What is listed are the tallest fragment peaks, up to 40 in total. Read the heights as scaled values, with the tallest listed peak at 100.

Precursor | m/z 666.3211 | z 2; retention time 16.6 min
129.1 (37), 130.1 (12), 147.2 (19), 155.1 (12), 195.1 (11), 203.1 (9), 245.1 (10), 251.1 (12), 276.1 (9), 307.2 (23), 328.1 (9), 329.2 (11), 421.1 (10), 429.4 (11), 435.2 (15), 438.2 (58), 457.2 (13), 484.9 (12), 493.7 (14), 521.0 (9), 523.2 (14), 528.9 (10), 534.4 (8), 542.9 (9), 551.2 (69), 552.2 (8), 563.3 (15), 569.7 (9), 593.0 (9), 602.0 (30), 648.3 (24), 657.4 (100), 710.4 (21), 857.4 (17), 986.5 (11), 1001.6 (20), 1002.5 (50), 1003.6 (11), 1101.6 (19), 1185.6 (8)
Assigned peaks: y1 at 147.2; y2 at 307.2; y3 at 435.2; y4 at 563.3; y5 at 710.4; y6 at 857.4; y6++ at 429.4; y7 at 986.5; y7++ at 493.7; y8 at 1101.6; y8++ at 551.2; y9++ at 602.0; b9 at 1185.6; y1-H2O at 129.1; y7-H2O++ at 484.9; b3-H2O at 328.1; b4-H2O at 457.2; a2 at 203.1; p-H2O++ at 657.4
Best candidate: ETDEFFKKC[+57.0215]K (confidence 99%)
Mods: carbamidomethylation on C9
Molecular formula: C59H90N14O19S
Calculated monoisotopic mass: 1330.6227 Da
Mass error: +3.7 ppm
Backbone bonds with an ion: 9 of 9
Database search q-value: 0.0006
Order not fixed by the main ion series: none

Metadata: Biological source: Sus scrofa domesticus. Recorded for this sample: strain: Duroc; material: seminal plasma extracellular vesicles; method: nano-LC C18, Orbitrap Fusion Lumos, positive mode, data-dependent acquisition. Protease: trypsin. Fragmented using HCD. Expect fragment mass errors of up to 0.5 m/z.